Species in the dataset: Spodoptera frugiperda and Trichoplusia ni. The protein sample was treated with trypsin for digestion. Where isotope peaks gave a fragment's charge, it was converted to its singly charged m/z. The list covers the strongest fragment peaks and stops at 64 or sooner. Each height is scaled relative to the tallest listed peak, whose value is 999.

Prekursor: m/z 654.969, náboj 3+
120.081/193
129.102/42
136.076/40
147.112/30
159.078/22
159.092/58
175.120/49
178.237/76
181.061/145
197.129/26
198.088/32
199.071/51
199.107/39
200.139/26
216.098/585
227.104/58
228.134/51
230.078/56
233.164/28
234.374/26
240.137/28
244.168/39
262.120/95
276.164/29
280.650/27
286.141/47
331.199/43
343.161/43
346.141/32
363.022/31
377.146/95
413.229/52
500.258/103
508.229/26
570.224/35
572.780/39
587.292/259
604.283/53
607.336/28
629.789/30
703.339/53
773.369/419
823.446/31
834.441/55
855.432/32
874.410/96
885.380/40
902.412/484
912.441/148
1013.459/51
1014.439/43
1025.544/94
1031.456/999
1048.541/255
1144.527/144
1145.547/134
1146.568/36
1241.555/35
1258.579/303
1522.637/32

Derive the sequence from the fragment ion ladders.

Precursor (3+) at m/z 654.969: neutral mass 1961.885 Da.

y ions, from the C-terminus, starting at water plus a proton (19.018):
y1 175.120: +156.102 = R
y2 276.164: +101.044 = T
y3 413.229: +137.065 = H
y4 500.258: +87.029 = S
y5 587.292: +87.034 = S
y6 773.369: +186.077 = W
y7 902.412: +129.043 = E
y8 1031.456: +129.044 = E
y9 1144.527: +113.071 = L/I
y10 1258.579: +114.052 = N
Between the last y ion and the whole peptide (MH+): 704.31 = an unread stretch

Putting the steps together: [704.31]NLEEWSSHTR. This is not a full sequence. L = Leu or Ile.

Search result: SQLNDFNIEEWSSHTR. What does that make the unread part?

Gap 704.31 -> SQLNDF (704.313)
Total: 1961.887 Da calculated, 1961.885 Da from the precursor.

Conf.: confident
Peak labels: 120.081 [Imm-F]; 159.092 [Imm-W]; 175.120 [y1]; 198.088 [b2-H2O]; 199.071 [b2-NH3]; 200.139 [int LN-CO]; 216.098 [b2]; 228.134 [int LN]; 230.078 [int ND]; 262.120 [int FN]; 276.164 [y2]; 343.161 [int LND]; 377.146 [int NDF]; 413.229 [y3]; 500.258 [y4]; 572.780 [y9^2+]; 587.292 [y5]; 629.789 [y10^2+]; 703.339 [y11^2+]; 773.369 [y6]; 874.410 [y14^2+]; 885.380 [y7-NH3]; 902.412 [y7]; 1013.459 [y8-H2O]; 1014.439 [y8-NH3]; 1031.456 [y8]; 1144.527 [y9]; 1241.555 [y10-NH3]; 1258.579 [y10]